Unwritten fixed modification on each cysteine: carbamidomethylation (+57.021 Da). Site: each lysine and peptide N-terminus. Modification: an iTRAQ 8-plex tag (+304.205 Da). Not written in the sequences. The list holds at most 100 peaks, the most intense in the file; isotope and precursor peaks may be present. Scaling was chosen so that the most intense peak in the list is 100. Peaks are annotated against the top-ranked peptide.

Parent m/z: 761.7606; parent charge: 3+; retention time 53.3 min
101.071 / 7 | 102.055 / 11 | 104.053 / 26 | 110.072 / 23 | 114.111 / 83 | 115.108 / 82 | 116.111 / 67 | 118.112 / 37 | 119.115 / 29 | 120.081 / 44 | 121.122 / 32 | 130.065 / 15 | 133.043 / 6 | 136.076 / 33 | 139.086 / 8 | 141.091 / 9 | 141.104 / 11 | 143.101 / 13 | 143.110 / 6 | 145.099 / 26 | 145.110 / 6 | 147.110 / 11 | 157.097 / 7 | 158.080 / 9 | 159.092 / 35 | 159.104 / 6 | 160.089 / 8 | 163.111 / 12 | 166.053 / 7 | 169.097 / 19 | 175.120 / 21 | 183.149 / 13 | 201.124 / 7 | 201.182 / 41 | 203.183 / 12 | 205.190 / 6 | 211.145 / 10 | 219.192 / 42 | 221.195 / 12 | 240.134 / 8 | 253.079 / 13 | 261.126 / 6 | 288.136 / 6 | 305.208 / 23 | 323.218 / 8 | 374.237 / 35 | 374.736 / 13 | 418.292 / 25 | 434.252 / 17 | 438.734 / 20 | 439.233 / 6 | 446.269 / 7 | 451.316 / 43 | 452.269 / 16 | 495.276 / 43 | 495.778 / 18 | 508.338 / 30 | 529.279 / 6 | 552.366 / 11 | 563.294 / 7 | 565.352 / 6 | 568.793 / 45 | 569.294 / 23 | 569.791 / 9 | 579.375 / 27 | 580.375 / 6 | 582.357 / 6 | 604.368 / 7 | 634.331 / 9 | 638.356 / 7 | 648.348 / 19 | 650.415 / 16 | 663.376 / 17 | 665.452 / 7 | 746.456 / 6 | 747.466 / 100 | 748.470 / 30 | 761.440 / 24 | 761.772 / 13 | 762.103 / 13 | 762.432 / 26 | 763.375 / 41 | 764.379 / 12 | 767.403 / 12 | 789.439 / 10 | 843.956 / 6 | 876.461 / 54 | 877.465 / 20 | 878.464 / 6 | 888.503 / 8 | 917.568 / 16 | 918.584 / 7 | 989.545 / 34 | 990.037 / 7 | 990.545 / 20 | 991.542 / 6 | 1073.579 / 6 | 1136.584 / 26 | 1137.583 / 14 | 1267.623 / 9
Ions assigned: imm(E) (102.055), imm(M) (104.053), tag reporter (114.111), tag reporter (115.108), tag reporter (116.111), tag reporter (118.112), tag reporter (119.115), tag reporter (121.122), internal PAA (240.134), internal MVG (288.136), y5 2+ (374.237), y5 2+ isotope (374.736), b1 (434.252), y1 (451.316), y2 (508.338), b2 (563.294), y3 (579.375), y3 isotope (580.375), b3 (634.331), y4 (650.415), y5 (747.466), y5 isotope (748.470), b4 (763.375), b4 isotope (764.379), b5 (876.461), b5 isotope (877.465), b5 2nd isotope (878.464), y7 (917.568), b6 (989.545), b6 isotope (990.545), b6 2nd isotope (991.542), b7 (1136.584), b7 isotope (1137.583), b8 (1267.623)
Sequence: EEAEIIM[Oxidation]MVGLPAAGK
Confidence in the match: confident, 99%
PTMs: oxidation on M7
Elemental formula: C86[13C]14H171N23[15N]2O30S2
Matched intensity: 50%
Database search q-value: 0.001
Species: Penaeus vannamei
Observed mass: 2282.260 Da
Order not fixed by the main ion series: G10-L11

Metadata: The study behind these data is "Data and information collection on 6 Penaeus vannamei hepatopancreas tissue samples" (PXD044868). The specimen is from Penaeus vannamei. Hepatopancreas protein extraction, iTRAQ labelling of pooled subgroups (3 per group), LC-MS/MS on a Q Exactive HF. Conditions of this sample: material: hepatopancreas; treatment: white spot syndrome virus infection; time: 12 h post infection. Digestion was done with trypsin. Instrument: Q Exactive HF.